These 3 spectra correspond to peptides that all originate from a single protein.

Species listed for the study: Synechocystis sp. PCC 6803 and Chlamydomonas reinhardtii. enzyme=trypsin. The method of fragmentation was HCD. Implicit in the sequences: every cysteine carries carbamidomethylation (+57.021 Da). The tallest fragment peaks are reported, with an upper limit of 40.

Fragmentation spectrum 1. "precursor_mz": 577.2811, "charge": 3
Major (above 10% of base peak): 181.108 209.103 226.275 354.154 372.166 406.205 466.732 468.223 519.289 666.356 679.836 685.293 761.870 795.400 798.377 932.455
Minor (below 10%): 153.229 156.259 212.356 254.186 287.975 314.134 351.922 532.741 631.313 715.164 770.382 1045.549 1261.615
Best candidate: HAYPSELHEFLSSGR
Match probability: 99%
Lower-ranked matches: none in contention
Interpreted peaks:
- 181.11: a2
- 209.10: b2
- 314.13: int. PSE
- 354.15: b3-H2O
- 372.17: b3
- 406.21: y4
- 466.73: y8++
- 468.22: b8++
- 519.29: y5
- 532.74: b9++
- 631.31: y11++
- 666.36: y6
- 679.84: y12++
- 685.29: b6
- 770.38: a7
- 795.40: y7
- 798.38: b7
- 932.46: y8
- 1045.55: y9
- 1261.62: y11

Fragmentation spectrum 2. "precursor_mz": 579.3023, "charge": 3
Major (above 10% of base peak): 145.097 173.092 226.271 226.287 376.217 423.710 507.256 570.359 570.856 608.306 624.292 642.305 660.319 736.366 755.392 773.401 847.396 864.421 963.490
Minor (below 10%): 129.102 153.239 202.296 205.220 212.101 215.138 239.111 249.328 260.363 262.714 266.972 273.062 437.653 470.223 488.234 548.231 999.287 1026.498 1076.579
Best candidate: TASSAELLVQQTMTQK
Match probability: 99%
Lower-ranked matches: none in contention
Interpreted peaks:
- 129.10: y1-H2O
- 145.10: a2
- 173.09: b2
- 376.22: y3
- 423.71: y7-H2O++
- 507.26: y4
- 608.31: y5
- 642.31: b7-H2O
- 660.32: b7
- 736.37: y6
- 755.39: b8-H2O
- 773.40: b8
- 847.40: y7-NH3
- 864.42: y7
- 963.49: y8
- 1076.58: y9

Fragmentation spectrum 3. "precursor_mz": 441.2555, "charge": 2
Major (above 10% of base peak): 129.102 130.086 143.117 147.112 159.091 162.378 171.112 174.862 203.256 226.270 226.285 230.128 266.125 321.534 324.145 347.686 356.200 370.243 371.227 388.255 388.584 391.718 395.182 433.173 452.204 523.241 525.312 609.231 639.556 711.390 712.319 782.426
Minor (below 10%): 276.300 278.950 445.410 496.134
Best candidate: VAWHQLK
Match probability: 90%
Lower-ranked matches: none in contention
Interpreted peaks:
- 129.10: y1-H2O
- 130.09: y1-NH3
- 143.12: a2
- 147.11: y1
- 159.09: imm W
- 171.11: b2
- 266.13: int. HQ
- 324.15: int. WH
- 347.69: y5-NH3++
- 356.20: y5++
- 370.24: y3-H2O
- 371.23: y3-NH3
- 388.26: y3
- 391.72: y6++
- 395.18: int. AWH
- 452.20: int. WHQ
- 523.24: int. AWHQ
- 525.31: y4
- 711.39: y5
- 782.43: y6

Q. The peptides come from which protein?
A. Uncharacterized protein (CHLRE_03g165950v5, A8IFD3, Chlamydomonas reinhardtii).

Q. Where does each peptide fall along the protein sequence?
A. VAWHQLK (309-315), TASSAELLVQQTMTQK (353-368), HAYPSELHEFLSSGR (575-589).

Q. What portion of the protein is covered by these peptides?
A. 6% of the sequence (38 out of 652 residues).